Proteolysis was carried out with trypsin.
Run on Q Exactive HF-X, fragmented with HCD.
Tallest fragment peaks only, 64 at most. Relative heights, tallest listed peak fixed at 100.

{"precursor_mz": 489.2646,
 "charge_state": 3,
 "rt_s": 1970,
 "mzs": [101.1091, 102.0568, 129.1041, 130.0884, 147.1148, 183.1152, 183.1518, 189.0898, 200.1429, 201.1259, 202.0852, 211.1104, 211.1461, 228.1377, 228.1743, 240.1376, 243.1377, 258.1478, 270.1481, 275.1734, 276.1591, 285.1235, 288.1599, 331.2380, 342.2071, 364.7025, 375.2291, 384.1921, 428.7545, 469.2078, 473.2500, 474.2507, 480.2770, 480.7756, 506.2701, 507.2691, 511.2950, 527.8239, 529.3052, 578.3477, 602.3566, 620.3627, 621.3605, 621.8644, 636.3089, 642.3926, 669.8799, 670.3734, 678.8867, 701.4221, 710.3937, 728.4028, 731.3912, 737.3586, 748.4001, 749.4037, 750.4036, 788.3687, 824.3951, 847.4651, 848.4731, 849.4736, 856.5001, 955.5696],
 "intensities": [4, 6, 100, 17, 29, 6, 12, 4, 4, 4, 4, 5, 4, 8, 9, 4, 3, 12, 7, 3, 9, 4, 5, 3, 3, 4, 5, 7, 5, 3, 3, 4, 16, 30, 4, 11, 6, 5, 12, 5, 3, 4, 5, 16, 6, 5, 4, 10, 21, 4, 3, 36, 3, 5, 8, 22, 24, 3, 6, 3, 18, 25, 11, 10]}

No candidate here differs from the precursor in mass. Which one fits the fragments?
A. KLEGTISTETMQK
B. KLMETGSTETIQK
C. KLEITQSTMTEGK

A. Matched b and y ions stand at 8 for A, 2 for B and 1 for C.

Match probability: 99%
Peak annotations: a1+ 101.11; E immonium 102.06; y1-H2O+ 129.10; y1-NH3+ 130.09; y1+ 147.11; y2-NH3+ 258.15; y2+ 275.17; y4+ 507.27; b5-H2O+ 511.30; b5+ 529.31; y5+ 636.31; b6+ 642.39; y6+ 737.36; y7+ 824.40
Probably co-isolated: KVEIMVEK [z=2] - b2+ 228.17; y2+ 276.16; y3+ 375.23; y4+ 506.27; y6+ 748.40; y7+ 847.47